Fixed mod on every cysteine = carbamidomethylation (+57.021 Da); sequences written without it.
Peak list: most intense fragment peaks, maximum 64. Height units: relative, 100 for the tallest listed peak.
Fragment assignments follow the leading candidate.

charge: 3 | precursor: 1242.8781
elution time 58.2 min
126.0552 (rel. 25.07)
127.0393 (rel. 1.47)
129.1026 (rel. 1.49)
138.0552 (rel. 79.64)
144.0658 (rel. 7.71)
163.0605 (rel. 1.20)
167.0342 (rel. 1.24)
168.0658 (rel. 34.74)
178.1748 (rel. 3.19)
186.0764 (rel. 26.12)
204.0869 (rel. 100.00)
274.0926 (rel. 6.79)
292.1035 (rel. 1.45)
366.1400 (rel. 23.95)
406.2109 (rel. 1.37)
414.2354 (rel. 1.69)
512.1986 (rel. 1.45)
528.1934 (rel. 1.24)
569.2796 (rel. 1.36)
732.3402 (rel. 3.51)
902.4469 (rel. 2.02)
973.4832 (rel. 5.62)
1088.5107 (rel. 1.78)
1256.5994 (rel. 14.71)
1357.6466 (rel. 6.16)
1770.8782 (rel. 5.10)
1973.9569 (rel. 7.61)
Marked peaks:
204.0869 → HexNAc oxonium
138.0552 → HexNAc fragment oxonium
168.0658 → HexNAc-2H2O oxonium
186.0764 → HexNAc-H2O oxonium
366.1400 → HexHexNAc oxonium
1256.5994 → y(11)
144.0658 → HexNAc fragment oxonium
1973.9569 → Y1
1357.6466 → y(12)
973.4832 → y(8)
1770.8782 → Y0
732.3402 → y(5)
902.4469 → y(7)
1088.5107 → y(9)
414.2354 → b(4)
129.1026 → y(1)-H2O
512.1986 → HexHexNAcFuc oxonium
406.2109 → y(3)
569.2796 → y(4)
528.1934 → Hex2HexNAc oxonium
Ranked matches: {"ISNVTPADAGIYYCVK, glycosylated (about 1956 Da of glycan, composition uncertain)": "high"}
Observed mass: 3725.612 Da

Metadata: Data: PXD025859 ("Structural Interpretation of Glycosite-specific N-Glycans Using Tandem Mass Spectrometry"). Sample details: organism: Mus musculus; material: brain; treatment: untreated; extract: MAX glycopeptide enrichment. Proteins were cut into peptides with trypsin. Mass spectrometer Orbitrap Fusion Lumos, fragmentation HCD.